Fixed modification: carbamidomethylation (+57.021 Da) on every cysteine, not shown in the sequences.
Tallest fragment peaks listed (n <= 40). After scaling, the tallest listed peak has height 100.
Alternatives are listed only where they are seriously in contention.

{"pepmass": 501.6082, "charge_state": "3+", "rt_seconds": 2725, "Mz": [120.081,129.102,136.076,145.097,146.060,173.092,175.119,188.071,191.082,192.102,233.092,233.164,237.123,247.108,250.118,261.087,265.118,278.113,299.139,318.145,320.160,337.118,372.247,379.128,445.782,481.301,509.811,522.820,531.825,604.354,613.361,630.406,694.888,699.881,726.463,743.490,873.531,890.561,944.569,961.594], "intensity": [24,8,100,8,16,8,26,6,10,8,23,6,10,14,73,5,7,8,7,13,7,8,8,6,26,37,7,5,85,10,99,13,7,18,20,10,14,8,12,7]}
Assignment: NYYTAFLSIRVR
Reliability: near certain, 99%
Other candidates: none in contention
Mods: none; Formula: C70H107N19O18; Precursor mass error: -0.9 ppm; Share of listed intensity explained: 83%; Bonds covered: 8 of 11; Precursor neutral mass: 1501.803 Da
Fragment assignments: immonium F 120.081, immonium Y 136.076, internal-TA-CO 145.097, internal-TA 173.092, y(1) 175.119, internal-YT-CO 237.123, internal-YT-H2O 247.108, a(2) 250.118, b(2)-NH3 261.087, internal-YT 265.118, b(2) 278.113, internal-TAF 320.160, y(6) 2+ 372.247, y(7) 2+ 445.782, y(8) 2+ 481.301, y(9)-H2O 2+ 522.820, y(9) 2+ 531.825, y(10)-H2O 2+ 604.354, y(10) 2+ 613.361, y(5) 630.406, y(11) 2+ 694.888, y(6)-NH3 726.463, y(6) 743.490, y(7)-NH3 873.531, y(7) 890.561, y(8)-NH3 944.569, y(8) 961.594

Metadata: Sample conditions: run type: standard. MS2 fragmentation method: HCD. Material: synthetic peptides.